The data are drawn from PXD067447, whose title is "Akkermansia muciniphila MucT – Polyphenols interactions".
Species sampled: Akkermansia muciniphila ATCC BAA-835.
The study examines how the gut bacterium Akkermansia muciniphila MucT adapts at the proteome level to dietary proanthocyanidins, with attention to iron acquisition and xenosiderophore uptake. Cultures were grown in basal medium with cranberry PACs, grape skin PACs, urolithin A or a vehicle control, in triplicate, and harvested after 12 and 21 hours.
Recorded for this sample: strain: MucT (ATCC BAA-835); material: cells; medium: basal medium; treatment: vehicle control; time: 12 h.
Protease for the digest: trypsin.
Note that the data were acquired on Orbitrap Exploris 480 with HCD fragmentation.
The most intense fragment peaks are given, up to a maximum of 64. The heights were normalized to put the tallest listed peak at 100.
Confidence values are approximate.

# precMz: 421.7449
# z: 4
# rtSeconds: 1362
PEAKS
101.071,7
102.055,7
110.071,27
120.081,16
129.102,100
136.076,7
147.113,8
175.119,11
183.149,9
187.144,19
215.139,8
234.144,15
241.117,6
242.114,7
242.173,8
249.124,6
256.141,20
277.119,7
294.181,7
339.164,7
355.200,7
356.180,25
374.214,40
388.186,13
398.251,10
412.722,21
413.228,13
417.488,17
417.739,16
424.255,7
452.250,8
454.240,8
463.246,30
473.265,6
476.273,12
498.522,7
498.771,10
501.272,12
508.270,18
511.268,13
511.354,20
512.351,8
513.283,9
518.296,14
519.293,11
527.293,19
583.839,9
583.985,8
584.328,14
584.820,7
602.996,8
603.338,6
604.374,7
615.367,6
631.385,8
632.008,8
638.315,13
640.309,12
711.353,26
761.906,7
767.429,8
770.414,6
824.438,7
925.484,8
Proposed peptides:
* KEFILKTLAEHGAAR - near certain, 99%
Formula: C76H126N22O21; Calculated mass: 1682.9468 Da; Protein: Transcriptional regulator, DeoR family (Amuc_0468, B2UNT6); Position in protein: 8-22; Species: Akkermansia muciniphila; Measured neutral mass: 1682.950 Da; Residues the ladder does not order: F3-I4, G12-A14
Peak identities: 175.119 (y1 +R), 374.214 (y4 +GAA), 511.268 (y5 +H), 256.141 (y5 2+), 640.309 (y6 +E), 711.353 (y7 +A), 356.180 (y7 2+), 824.438 (y8 +L), 412.722 (y8 2+), 925.484 (y9 +T), 463.246 (y9 2+), 527.293 (y10 2+ +K), 583.839 (y11 2+ +L), 476.273 (y13 3+ +FI), 519.293 (y14 3+ +E), 518.296 (b4), 631.385 (b5 +L), 454.240 (y9-H2O 2+), 241.117 (b2-NH3), 388.186 (b3-NH3), 501.272 (b4-NH3), 417.488 (prec-NH3 4+), 187.144 (TL-CO internal), 215.139 (TL internal), 249.124 (EF-CO internal), 277.119 (EF internal), 102.055 (imm(E)), 110.071 (imm(H)), 120.081 (imm(F)), 417.739 (prec-NH3 4+ M+1)